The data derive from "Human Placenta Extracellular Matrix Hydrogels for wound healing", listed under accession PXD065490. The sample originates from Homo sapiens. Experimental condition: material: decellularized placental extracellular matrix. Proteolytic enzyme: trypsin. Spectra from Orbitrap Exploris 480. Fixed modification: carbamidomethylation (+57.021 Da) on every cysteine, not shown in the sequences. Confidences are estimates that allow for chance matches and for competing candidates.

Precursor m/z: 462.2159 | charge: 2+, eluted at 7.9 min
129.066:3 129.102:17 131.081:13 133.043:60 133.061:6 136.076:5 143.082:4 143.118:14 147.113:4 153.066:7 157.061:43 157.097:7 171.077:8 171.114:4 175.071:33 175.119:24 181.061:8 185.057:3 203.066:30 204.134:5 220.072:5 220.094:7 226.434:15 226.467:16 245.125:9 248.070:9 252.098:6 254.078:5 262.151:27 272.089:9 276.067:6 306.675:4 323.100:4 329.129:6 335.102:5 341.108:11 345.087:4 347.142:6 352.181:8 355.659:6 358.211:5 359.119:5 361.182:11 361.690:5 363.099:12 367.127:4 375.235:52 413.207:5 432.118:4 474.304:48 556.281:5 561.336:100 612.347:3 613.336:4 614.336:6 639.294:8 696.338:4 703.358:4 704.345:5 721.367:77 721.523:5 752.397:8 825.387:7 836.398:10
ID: SDCSVLSR [high, 99%]
Molecular formula: C35H62N12O15S
Calculated mass: 922.4178 Da
Matched intensity: 62%
Bonds covered: 7 of 7
Organism: Homo sapiens
Measured neutral mass: 922.417 Da
Termini: one end was not made by the enzyme
Order not fixed by the main ion series: none
Fragment assignments:
| m/z | ion |
|---|---|
| 133.043 | Imm-C(cam) |
| 175.071 | a2 |
| 175.119 | y1 |
| 185.057 | b2-H2O |
| 203.066 | b2 |
| 245.125 | y2-NH3 |
| 248.070 | int CS |
| 262.151 | y2 |
| 276.067 | int DC |
| 335.102 | a3 |
| 345.087 | b3-H2O |
| 352.181 | y6-H2O 2+ |
| 358.211 | y3-NH3 |
| 363.099 | b3 |
| 375.235 | y3 |
| 432.118 | b4-H2O |
| 474.304 | y4 |
| 561.336 | y5 |
| 703.358 | y6-H2O |
| 704.345 | y6-NH3 |
| 721.367 | y6 |
| 836.398 | y7 |